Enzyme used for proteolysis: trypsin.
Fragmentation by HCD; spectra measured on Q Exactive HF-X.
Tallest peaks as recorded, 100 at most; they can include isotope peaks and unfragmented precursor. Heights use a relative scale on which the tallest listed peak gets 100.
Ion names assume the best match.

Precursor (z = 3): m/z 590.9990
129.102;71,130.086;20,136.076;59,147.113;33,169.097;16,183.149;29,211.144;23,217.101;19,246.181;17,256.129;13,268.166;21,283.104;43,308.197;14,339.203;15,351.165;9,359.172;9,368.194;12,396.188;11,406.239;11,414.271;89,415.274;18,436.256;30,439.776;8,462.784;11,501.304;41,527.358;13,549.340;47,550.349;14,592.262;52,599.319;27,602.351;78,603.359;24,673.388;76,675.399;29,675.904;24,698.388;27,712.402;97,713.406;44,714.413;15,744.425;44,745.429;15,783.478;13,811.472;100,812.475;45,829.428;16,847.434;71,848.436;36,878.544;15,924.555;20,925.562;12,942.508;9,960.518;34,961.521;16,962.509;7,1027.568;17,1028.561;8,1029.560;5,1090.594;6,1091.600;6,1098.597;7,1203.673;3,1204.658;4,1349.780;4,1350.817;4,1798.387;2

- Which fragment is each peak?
  129.102 (y(1)-H2O+), 130.086 (y(1)-NH3+), 136.076 (Y immonium), 147.113 (y(1)+), 169.097 (internal PA), 183.149 (a(2)+), 211.144 (b(2)+), 217.101 (internal LC), 246.181 (y(2)+), 256.129 (internal SPA), 268.166 (internal PAV), 308.197 (b(3)+), 339.203 (internal PLQ), 359.172 (internal LCAA), 414.271 (y(4)+), 415.274 (y(4)+ M+1), 436.256 (internal PPLQ), 501.304 (y(5)+), 549.340 (b(5)+), 599.319 (internal PPLQY), 602.351 (y(6)+), 603.359 (y(6)+ M+1), 673.388 (y(7)+), 698.388 (internal PPLQYV), 712.402 (b(6)+), 713.406 (b(6)+ M+1), 714.413 (b(6)+ M+2), 744.425 (y(8)+), 745.429 (y(8)+ M+1), 783.478 (a(7)+), 811.472 (b(7)+), 812.475 (b(7)+ M+1), 829.428 (y(9)-H2O+), 847.434 (y(9)+), 848.436 (y(9)+ M+1), 924.555 (b(8)+), 925.562 (b(8)+ M+1), 942.508 (y(10)-H2O+), 960.518 (y(10)+), 961.521 (y(10)+ M+1), 1027.568 (b(9)+), 1098.597 (b(10)+)

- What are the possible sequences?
    LPPLQYVLCAATSPAVK, 98%